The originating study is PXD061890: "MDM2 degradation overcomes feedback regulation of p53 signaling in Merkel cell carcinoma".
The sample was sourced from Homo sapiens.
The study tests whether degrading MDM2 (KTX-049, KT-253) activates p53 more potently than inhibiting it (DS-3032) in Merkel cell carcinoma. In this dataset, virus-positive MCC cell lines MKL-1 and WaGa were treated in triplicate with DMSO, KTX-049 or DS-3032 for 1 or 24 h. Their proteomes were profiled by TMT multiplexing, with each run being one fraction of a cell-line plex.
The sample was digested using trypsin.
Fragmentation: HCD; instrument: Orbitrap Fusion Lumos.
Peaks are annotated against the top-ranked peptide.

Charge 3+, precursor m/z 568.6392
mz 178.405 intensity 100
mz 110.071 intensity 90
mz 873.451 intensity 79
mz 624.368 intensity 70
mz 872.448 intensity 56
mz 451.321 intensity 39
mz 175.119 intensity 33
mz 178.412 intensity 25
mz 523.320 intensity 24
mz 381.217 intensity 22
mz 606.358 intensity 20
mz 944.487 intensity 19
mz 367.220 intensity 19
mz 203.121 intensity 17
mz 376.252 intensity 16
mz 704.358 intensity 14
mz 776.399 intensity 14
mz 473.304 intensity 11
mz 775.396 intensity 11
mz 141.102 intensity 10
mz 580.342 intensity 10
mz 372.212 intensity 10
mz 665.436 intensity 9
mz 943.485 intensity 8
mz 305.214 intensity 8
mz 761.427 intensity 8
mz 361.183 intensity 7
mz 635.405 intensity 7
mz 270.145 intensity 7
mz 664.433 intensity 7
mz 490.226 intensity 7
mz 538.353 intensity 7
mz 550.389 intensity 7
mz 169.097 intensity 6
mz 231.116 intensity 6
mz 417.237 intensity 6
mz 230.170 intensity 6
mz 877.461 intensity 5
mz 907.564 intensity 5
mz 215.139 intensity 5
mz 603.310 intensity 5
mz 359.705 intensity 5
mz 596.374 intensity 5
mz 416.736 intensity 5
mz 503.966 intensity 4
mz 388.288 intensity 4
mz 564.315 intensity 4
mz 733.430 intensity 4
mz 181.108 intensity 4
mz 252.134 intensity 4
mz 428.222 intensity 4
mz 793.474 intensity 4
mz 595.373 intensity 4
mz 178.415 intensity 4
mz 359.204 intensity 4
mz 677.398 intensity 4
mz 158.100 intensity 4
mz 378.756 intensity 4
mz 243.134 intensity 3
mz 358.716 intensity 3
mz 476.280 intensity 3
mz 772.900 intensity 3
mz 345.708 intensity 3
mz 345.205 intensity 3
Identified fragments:
immonium H 110.071
b3 624.368
y8 872.448
y1 175.119
b2 523.320
b4++ 381.217
b3-H2O 606.358
b1 376.252
y6 704.358
y7 775.396
AP-CO internal 141.102
b4-H2O++ 372.212
y9 943.485
whole tag 305.214
b4 761.427
y3 361.183
PAT internal 270.145
y4 490.226
AP internal 169.097
TL internal 215.139
y5 603.310
a3 596.374
b5++ 416.736
a4 733.430
PAT-H2O internal 252.134
LE internal 243.134
First choice: (tmtpro)-AFTHAPATLEADR [high, 99%]
Mods: a TMTpro tag on the N-terminus
Molecular formula: C69[13C]7H119N19[15N]2O23
Calculated mass: 1702.8963 Da
Error: -0.3 ppm
Backbone bonds with an ion: 11 of 12
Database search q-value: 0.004
Protein: Activator of 90 kDa heat shock protein ATPase homolog 1 (AHSA1, O95433)
Organism: Homo sapiens
Precursor neutral mass: 1702.896 Da
Cleavage: one end was not made by the enzyme
Residues the ladder does not order: A11-D12